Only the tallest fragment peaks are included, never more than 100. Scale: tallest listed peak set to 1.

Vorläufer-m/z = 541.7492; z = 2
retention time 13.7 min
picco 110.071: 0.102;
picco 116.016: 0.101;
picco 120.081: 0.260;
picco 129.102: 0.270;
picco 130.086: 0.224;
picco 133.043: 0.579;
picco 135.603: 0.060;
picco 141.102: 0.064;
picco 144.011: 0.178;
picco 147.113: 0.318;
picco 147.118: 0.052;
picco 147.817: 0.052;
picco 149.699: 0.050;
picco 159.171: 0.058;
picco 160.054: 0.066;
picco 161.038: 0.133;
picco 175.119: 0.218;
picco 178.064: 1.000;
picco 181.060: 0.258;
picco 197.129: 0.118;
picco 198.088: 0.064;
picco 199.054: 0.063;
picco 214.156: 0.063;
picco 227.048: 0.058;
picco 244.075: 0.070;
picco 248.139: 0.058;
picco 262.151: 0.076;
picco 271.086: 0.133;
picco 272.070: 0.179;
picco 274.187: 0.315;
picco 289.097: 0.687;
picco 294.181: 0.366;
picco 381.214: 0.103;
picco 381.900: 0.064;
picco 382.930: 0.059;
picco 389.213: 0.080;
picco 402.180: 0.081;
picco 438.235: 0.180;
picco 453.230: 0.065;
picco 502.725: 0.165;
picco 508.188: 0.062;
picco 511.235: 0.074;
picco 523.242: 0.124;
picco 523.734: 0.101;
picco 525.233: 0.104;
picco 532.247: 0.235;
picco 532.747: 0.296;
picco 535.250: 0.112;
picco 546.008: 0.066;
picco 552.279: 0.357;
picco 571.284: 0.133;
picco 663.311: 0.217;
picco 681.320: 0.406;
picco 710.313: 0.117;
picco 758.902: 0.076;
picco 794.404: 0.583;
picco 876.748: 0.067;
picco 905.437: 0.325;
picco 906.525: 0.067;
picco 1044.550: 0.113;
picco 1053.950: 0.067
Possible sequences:
#1 C[Carbamidomethyl]QLENGSFK (0.99)
PTMs: carbamidomethylation on C1
Calculated monoisotopic mass: 1081.4862 Da
Backbone bonds with an ion: 7 of 8
Measured neutral mass: 1081.484 Da
Order not fixed by the main ion series: C1-Q2
Annotation: 120.081 immonium F | 129.102 y1-H2O | 130.086 y1-NH3 | 133.043 a1 | 147.113 y1 | 271.086 b2-H2O | 272.070 b2-NH3 | 289.097 b2 | 294.181 y2 | 381.214 y3 | 402.180 b3 | 438.235 y4 | 532.747 prec-H2O++ | 535.250 y5-NH3 | 552.279 y5 | 663.311 y6-H2O | 681.320 y6 | 794.404 y7 | 905.437 y8-NH3

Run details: Proteolytic enzyme: trypsin. Acquisition was done on Q Exactive.